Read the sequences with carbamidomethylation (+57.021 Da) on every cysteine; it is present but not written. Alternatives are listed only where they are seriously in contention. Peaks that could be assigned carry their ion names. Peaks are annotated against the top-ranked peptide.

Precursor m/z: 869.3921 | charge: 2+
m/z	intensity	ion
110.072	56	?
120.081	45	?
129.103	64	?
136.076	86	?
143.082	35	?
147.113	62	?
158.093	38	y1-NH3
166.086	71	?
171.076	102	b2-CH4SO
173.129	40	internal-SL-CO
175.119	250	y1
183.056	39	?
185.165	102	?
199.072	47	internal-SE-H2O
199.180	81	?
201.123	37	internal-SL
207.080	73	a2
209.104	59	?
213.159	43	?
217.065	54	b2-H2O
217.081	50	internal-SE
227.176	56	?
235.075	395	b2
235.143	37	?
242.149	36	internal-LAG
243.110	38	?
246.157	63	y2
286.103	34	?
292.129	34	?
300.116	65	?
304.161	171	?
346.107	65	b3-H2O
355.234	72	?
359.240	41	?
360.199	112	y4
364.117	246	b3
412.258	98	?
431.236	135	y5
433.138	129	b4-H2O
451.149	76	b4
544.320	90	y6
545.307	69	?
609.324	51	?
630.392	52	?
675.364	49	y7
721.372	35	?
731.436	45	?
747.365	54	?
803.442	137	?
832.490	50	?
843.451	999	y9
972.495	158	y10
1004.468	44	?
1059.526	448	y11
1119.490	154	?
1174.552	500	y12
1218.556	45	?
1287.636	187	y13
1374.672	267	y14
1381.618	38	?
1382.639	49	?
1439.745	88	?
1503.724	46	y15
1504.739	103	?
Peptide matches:
* M[+15.9949]SESLDSEPAMLAGGAR	99%
Formula: C69H116N20O28S2
Calculated monoisotopic mass: 1736.7709 Da
Explained intensity: 66%
Bonds covered: 13 of 16
Neutral mass: 1736.770 Da
Order not shown by the fragments: M1-S2, P9-A10

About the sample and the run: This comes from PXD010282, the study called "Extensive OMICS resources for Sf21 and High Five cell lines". Species in the dataset: Spodoptera frugiperda and Trichoplusia ni. Sample details: strain: Sf21; material: cells; extract: tryptic peptides, high pH reversed-phase prefractionated; method: MaxQuant Andromeda peak list, HCD FTMS. Peptides were produced with trypsin as the protease. Processing: isotope clusters collapsed and converted to charge 1; other peaks left as measured.